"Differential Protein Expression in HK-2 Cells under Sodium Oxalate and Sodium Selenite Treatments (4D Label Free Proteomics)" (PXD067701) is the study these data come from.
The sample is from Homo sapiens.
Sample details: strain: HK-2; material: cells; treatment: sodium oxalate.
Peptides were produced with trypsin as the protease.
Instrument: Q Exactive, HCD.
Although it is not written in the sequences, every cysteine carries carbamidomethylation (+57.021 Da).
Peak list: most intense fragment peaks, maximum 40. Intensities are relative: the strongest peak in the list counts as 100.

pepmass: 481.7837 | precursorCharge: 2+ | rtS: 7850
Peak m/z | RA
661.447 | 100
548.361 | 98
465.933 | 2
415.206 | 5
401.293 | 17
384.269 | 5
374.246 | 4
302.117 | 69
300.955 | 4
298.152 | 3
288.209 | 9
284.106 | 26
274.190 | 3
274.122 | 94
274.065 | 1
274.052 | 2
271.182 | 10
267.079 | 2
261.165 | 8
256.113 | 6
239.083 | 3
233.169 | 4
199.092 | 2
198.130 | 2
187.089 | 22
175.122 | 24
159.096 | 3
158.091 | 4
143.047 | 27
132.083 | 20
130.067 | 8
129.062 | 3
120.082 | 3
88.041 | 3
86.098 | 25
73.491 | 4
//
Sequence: DWIFLLR (confidence 99%)
Chemical formula: C48H71N11O10
Bonds covered: 5 of 6
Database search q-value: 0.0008
Peptide ends: one end was not made by the enzyme
Order taken from the database: D1-W2
Ion assignments:
661.447  y5
548.361  y4
274.122  a2
302.117  b2
284.106  b2-H2O
86.098  immonium L/I
175.122  y1
401.293  y3
271.182  y2-NH3
288.209  y2
261.165  int IF
384.269  y3-NH3
415.206  b3
158.091  y1-NH3
233.169  int IF-CO
159.096  immonium W
120.082  immonium F
88.041  a1